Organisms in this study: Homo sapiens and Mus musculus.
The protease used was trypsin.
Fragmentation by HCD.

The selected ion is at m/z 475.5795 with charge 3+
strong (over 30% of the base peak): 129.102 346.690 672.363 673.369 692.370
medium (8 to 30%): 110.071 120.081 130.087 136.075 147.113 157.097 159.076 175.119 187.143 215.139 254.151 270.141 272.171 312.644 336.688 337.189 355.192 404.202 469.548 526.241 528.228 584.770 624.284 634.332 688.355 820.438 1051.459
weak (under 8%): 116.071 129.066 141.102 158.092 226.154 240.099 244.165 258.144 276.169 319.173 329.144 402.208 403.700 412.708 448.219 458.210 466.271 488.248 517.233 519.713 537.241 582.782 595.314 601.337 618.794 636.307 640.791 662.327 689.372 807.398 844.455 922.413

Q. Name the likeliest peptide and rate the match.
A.
* SARDHGISLSEPR (prob. 99%)

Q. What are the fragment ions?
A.
110.071  H immonium
158.092  b3++
159.076  b2
175.119  y1
272.171  y2
312.644  b6++
403.700  b8-H2O++
412.708  b8++
488.248  y4
601.337  y5
624.284  b6
688.355  y6

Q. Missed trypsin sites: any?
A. The sequence shows 1: after R3.